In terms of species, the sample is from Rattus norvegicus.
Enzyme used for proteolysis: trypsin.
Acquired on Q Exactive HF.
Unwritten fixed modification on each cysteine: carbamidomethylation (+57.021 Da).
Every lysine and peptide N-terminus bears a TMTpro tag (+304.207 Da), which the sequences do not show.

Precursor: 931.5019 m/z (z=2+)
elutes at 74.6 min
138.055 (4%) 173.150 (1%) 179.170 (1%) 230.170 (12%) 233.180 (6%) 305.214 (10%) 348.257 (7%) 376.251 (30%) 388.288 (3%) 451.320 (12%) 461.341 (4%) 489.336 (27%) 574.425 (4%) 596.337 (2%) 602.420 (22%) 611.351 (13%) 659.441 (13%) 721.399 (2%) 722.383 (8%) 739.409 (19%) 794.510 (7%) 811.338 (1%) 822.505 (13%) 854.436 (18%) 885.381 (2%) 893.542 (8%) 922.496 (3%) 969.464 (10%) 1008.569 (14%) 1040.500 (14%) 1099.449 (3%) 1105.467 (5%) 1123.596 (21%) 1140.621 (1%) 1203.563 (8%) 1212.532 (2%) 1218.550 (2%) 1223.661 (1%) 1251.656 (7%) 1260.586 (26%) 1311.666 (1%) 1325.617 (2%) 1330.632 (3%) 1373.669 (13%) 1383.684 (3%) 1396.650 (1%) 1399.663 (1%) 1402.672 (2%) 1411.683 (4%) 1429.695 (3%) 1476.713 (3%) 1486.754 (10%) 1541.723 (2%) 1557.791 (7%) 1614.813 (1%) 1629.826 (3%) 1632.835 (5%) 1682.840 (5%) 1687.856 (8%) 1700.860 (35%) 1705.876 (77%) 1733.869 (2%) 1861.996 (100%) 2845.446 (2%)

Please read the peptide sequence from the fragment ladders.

The precursor, m/z 931.5019 with charge state 2+, has neutral mass 1860.989 Da.

y fragments, read from the C-terminus, starting with one water and one proton (19.018):
y1 451.320: +432.302 = K(+304.21)
y2 611.351: +160.031 = C(+57.02)
y3 739.409: +128.058 = Q
y4 854.436: +115.027 = D
y5 969.464: +115.028 = D
y6 1040.500: +71.036 = A
y7 1203.563: +163.063 = Y
y8 1260.586: +57.023 = G
y9 1373.669: +113.083 = L/I
y10 1486.754: +113.085 = L/I
Gap from the last y ion to MH+: 375.24 = A with the terminal +304.21

Stepping through the b ions from the N-terminus, beginning from a proton (1.007):
b1 376.251: +375.244 = A with the terminal +304.21
b2 489.336: +113.085 = L/I
b3 602.420: +113.084 = L/I
b4 659.441: +57.021 = G
b5 822.505: +163.064 = Y
b6 893.542: +71.037 = A
b7 1008.569: +115.027 = D
b8 1123.596: +115.027 = D
b9 1251.656: +128.060 = Q
b10 1411.683: +160.027 = C(+57.02)
The gap from the last b ion to the whole peptide (MH+, less water) is 432.30, which corresponds to K(+304.21)

So the match is ALLGYADDQCK, and its mass works out to 1860.990 Da. The steps do not tell L from I, so the letters chosen there are not shown by the ladders.

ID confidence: 0.99
Peak annotations:
451.32: y1
611.35: y2
739.41: y3
854.44: y4
969.46: y5
1040.50: y6
1203.56: y7
1260.59: y8
1373.67: y9
1486.75: y10
376.25: b1
489.34: b2
602.42: b3
659.44: b4
822.51: b5
893.54: b6
1008.57: b7
1123.60: b8
1251.66: b9
1411.68: b10
721.40: y3-H2O
722.38: y3-NH3
348.26: a1
461.34: a2
574.43: a3
794.51: a5
1223.66: a9
1383.68: a10
922.50: precursor-H2O 2+
1862.00: precursor
305.21: tag ion